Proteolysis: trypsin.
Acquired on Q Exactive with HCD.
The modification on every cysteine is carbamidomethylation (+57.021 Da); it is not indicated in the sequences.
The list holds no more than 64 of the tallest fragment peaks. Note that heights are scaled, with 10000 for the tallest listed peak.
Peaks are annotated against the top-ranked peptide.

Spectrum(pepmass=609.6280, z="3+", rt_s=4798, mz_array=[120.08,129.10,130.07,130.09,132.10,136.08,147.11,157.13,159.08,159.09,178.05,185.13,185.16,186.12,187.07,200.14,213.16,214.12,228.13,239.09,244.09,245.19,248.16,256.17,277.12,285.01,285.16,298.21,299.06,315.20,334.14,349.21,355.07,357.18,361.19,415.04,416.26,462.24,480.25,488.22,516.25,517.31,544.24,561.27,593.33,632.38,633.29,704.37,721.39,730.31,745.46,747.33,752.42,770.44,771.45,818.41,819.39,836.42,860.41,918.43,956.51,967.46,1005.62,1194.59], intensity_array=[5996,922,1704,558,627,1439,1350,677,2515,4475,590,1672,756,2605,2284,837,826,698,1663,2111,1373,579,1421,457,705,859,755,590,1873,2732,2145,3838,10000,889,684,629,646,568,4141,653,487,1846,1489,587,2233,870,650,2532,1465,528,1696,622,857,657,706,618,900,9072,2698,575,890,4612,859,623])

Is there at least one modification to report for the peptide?
Negative.

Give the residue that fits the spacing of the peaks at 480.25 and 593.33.
The difference is 113.08, which corresponds to leucine or isoleucine (L/I), residue mass 113.08.

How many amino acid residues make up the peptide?
Residues: 16.

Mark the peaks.
y7 = 836.42, F immonium = 120.08, y8 = 967.46, y4 = 480.25, y3 = 349.21, b8 = 860.41, y6-NH3 = 704.37, a2 = 159.08, b2 = 187.07, y5 = 593.33, b3 = 334.14, int(LN) = 228.13, y6 = 721.39, y2 = 248.16, int(DQ) = 244.09, y1 = 147.11, y1-H2O = 129.10, y7-NH3 = 819.39, int(DQI) = 357.18, int(LN-CO) = 200.14, int(GLN) = 285.16, int(FE) = 277.12, int(LMDQ) = 488.22, b6 = 633.29, y10 = 1194.59, b7 = 747.33, y7-H2O = 818.41, y4-H2O = 462.24, y1-NH3 = 130.09, b7-NH3 = 730.31

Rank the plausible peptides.
DAFEGLNLMDQIMTTK
Confidence: confident, 99%

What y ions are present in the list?
y1, y2, y3, y4, y5, y6, y7, y8 and y10.

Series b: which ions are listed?
b2, b3, b6, b7 and b8.

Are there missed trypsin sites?
None.

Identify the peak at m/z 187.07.
Peak at m/z 187.07, assigned b2: the first 2 residues (DA), charge 1+.